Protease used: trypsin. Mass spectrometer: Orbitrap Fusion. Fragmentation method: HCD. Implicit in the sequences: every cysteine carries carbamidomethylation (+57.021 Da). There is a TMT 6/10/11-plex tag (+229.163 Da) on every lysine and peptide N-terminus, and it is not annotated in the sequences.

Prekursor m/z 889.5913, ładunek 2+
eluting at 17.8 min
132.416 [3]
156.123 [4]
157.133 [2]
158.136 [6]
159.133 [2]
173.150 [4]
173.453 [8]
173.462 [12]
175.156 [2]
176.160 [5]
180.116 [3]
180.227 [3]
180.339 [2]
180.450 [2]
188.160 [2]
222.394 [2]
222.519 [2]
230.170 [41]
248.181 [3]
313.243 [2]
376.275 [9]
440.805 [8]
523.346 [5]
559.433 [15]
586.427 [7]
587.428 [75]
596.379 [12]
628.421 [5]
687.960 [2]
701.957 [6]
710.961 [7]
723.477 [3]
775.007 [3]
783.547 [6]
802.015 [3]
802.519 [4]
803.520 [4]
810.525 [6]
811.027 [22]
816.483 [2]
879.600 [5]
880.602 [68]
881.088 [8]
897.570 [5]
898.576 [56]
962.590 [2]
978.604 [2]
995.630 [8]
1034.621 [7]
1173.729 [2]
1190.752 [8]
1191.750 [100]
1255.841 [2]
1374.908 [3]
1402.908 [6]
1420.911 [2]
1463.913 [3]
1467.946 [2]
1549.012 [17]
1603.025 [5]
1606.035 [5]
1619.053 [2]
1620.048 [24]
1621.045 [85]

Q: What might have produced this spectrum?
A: KPVDKFK - 0.95

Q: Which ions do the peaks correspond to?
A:
230.170  intact tag
376.275  y1
523.346  y2
559.433  a1
587.428  b1
596.379  y6^2
628.421  b5^2
701.957  b6^2
783.547  b3
816.483  internal PVDKF
880.602  y3
898.576  b4
978.604  y4-NH3
995.630  y4
1191.750  y6
1255.841  b5
1374.908  a6
1402.908  b6